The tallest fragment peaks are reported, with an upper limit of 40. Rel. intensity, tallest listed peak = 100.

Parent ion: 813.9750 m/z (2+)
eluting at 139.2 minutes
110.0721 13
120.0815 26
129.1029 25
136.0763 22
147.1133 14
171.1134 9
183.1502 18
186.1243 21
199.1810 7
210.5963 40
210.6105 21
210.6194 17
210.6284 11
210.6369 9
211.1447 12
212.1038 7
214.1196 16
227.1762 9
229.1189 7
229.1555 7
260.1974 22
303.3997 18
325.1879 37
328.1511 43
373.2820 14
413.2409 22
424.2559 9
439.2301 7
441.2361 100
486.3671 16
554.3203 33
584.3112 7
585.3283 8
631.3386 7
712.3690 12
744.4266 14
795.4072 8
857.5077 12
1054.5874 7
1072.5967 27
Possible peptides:
* AKHFFLLTNPLNVL	85%
Molecular formula: C79H123N19O18
Error: +3.7 ppm
Explained intensity: 16%
Bond coverage: 5 of 13
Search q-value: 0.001
From protein: Sideroflexin-1-3 (Sfxn1-3, Q9VN13)
Protein positions: 23-36
Taxon: Drosophila melanogaster
Precursor neutral mass: 1625.935 Da
Residues the ladder does not order: A1-F5, T8-N9, L11-L14
Fragment annotation: {"110.0721": "imm(H)", "120.0815": "imm(F)", "585.3283": "b10^2", "631.3386": "b5", "744.4266": "b6", "857.5077": "b7", "1054.5874": "b9-H2O", "1072.5967": "b9"}

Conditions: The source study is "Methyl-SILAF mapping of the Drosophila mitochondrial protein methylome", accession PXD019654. Taxon: Drosophila melanogaster. Proteins were digested with trypsin. The spectra were recorded with HCD fragmentation.